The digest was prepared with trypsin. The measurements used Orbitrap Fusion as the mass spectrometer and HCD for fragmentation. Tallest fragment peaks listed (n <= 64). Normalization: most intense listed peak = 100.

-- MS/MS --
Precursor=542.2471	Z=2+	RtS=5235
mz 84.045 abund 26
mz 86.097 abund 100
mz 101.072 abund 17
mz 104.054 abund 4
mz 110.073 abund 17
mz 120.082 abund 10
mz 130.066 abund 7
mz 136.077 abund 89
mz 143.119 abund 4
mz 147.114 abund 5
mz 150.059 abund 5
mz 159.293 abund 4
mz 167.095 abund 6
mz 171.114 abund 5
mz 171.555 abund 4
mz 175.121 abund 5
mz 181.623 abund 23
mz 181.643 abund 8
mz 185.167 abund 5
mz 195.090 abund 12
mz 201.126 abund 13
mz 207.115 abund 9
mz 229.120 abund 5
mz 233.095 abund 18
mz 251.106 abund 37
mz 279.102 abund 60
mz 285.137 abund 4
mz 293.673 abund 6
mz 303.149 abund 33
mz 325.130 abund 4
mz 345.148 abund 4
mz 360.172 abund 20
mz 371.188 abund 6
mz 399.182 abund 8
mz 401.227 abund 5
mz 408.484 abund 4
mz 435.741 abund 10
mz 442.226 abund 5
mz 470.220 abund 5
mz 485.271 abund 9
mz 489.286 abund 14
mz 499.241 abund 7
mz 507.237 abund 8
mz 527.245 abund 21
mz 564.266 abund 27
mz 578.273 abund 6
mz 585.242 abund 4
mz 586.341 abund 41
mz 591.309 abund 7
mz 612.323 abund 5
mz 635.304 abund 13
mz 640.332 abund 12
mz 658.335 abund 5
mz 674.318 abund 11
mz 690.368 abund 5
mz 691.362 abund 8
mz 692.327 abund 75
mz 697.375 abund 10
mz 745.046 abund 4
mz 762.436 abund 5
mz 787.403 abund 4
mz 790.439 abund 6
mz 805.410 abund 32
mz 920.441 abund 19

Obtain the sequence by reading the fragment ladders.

With m/z 542.2471 and charge 2+, the precursor has a neutral mass of 1082.480 Da.

y ladder from the C-terminus, baseline water + proton = 19.018:
y2 303.149: +284.131 = a gap, perhaps F + H
y3 360.172: +57.023 = G
y5 564.266: +204.094 = a gap, perhaps F + G
y6 635.304: +71.038 = A
y7 692.327: +57.023 = G
y8 805.410: +113.083 = L/I
y9 920.441: +115.031 = D
Between the last y ion and the whole peptide (MH+): 163.05 = Y

Combined: YDLGA<gap 204.094>G<gap 284.131>. These steps give only the mass of each gap. I and L are not distinguished.

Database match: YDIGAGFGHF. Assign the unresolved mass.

- GF: calculated 204.090, observed 204.094
- HF: calculated 284.127, observed 284.131
Peptide mass: 1082.482 Da (calculated).

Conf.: confident
Fragment ions: 86.097 is Imm-L/I, 110.073 is Imm-H, 120.082 is Imm-F, 136.077 is Imm-Y, 143.119 is internal IG-CO, 167.095 is internal GH-CO, 171.114 is internal IG, 195.090 is internal GH, 201.126 is internal DI-CO, 229.120 is internal DI, 251.106 is a2, 279.102 is b2, 285.137 is y2-H2O, 303.149 is y2, 360.172 is y3, 399.182 is internal GFGH, 564.266 is y5, 635.304 is y6, 692.327 is y7, 805.410 is y8, 920.441 is y9